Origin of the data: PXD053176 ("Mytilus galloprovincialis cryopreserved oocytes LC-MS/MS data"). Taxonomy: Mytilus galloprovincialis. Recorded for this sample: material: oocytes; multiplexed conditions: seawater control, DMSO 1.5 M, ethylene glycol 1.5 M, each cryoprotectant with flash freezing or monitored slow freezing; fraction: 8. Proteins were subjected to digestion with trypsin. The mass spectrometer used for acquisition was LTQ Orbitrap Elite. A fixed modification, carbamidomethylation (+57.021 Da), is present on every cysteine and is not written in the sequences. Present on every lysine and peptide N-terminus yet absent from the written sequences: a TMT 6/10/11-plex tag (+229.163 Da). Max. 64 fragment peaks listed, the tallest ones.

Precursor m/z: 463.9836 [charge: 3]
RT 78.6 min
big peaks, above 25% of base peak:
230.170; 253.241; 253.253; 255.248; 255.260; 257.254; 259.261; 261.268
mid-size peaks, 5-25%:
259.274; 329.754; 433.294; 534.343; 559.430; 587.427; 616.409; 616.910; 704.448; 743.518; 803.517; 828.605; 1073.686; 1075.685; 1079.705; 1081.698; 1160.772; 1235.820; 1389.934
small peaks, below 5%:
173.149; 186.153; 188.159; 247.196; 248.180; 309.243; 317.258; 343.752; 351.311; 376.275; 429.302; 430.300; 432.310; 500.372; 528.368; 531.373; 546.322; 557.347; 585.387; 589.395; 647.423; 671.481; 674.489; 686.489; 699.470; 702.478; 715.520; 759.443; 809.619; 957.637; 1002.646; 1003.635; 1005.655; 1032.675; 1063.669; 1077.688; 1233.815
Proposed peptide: KVGITGK
Posterior probability: 90%
Could also be: none
Share of listed intensity explained: 19%
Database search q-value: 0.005
From protein: Large subunit ribosomal protein L37Ae (MGAL_10B028902, A0A8B6EP29)
Location: 7-13
Protein's organism: Mytilus galloprovincialis
Neutral mass: 1388.929 Da
Annotated peaks: 230.170 cleaved tag | 534.343 y3 | 743.518 b3 | 704.448 y5 | 803.517 y6 | 587.427 b1 | 559.430 a1 | 433.294 y2 | 1389.934 parent | 376.275 y1 | 715.520 a3 | 647.423 y4 | 343.752 b2(2+) | 686.489 b2 | 957.637 b5